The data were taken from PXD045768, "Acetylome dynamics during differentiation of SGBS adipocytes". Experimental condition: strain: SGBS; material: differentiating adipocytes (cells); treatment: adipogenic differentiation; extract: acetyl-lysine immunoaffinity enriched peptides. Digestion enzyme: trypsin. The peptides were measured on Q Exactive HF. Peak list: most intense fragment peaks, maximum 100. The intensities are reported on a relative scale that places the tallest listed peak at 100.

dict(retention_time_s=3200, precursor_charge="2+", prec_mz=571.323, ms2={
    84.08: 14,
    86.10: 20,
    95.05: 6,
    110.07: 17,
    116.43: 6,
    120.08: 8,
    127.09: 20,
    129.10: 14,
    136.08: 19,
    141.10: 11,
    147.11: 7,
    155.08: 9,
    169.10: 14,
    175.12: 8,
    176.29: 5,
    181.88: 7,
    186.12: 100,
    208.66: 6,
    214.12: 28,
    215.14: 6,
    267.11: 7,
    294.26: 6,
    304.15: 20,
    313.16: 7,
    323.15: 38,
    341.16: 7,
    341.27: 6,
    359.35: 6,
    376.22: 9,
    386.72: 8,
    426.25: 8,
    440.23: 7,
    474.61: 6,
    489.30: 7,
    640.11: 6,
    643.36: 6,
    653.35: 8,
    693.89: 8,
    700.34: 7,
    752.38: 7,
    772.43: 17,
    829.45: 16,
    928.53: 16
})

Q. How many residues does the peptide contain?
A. Number of residues: 10.

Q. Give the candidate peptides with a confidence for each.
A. NVVGPWIQTK
Conf.: confident, 99%

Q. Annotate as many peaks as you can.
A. {"immonium K-NH3": 84.08, "immonium L/I": 86.10, "internal-GP-CO": 127.09, "y(1)-H2O": 129.10, "y(1)": 147.11, "internal-GP": 155.08, "a(2)": 186.12, "b(2)": 214.12, "internal-GPW": 341.16, "y(3)": 376.22, "y(6)²⁺": 386.72, "y(4)": 489.30, "y(6)": 772.43, "y(7)": 829.45, "y(8)": 928.53}